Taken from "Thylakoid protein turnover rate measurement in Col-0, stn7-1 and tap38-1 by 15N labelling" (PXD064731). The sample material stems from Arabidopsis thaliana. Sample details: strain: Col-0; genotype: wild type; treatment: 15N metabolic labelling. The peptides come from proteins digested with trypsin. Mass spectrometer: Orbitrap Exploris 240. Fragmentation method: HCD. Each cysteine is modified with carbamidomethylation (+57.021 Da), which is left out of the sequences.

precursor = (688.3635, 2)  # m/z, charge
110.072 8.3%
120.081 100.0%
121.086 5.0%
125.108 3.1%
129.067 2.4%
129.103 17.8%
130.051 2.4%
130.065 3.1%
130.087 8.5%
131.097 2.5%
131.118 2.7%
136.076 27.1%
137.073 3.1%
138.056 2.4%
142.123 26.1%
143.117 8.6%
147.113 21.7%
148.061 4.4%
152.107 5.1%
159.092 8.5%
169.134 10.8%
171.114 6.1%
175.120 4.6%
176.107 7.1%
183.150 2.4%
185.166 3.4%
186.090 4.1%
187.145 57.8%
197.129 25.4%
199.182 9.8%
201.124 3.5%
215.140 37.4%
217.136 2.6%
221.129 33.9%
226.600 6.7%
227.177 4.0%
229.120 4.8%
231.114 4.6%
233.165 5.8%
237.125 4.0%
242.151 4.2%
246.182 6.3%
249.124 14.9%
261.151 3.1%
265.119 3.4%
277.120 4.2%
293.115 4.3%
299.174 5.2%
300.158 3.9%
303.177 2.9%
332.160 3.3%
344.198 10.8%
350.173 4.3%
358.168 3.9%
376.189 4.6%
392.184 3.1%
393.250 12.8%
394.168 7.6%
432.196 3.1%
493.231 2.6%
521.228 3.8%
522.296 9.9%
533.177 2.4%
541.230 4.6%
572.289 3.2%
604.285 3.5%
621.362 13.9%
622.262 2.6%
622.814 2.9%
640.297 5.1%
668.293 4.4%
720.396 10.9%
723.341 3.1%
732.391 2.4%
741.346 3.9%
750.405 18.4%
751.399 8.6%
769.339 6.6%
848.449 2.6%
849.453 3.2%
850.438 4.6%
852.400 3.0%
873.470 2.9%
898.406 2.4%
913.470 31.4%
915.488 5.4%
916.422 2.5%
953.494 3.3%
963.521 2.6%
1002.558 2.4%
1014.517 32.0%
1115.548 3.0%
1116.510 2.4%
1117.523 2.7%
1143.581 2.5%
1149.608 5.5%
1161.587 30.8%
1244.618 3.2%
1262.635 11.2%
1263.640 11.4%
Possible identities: {"ITFTYEVEFVK": "almost certain"}
Chemical formula: C67H98N12O19
Calculated mass: 1374.7071 Da
Matched intensity: 68%
Bonds covered: 10 of 10
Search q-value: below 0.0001
Stretches of unproven order: none
Peak assignments: 120.081 = imm. F | 129.103 = y1-H2O+ | 130.087 = y1-NH3+ | 136.076 = imm. Y | 147.113 = y1+ | 187.145 = a2+ | 197.129 = b2-H2O+ | 201.124 = EV-CO internal | 215.140 = b2+ | 221.129 = TF-CO internal | 229.120 = EV internal | 231.114 = TF-H2O internal | 237.125 = TY-CO internal | 246.182 = y2+ | 249.124 = TF internal | 265.119 = TY internal | 277.120 = EF internal | 293.115 = YE internal | 332.160 = TFT-H2O internal | 344.198 = b3-H2O+ | 350.173 = TFT internal | 376.189 = VEF internal | 392.184 = YEV internal | 393.250 = y3+ | 493.231 = TYEV internal | 521.228 = YEVE internal | 522.296 = y4+ | 541.230 = FTYE internal | 572.289 = y9-H2O++ | 621.362 = y5+ | 622.814 = y10-H2O++ | 732.391 = y6-H2O+ | 750.405 = y6+ | 913.470 = y7+ | 1014.517 = y8+ | 1143.581 = y9-H2O+ | 1161.587 = y9+ | 1244.618 = y10-H2O+ | 1262.635 = y10+ | 1263.640 = y10+ 13C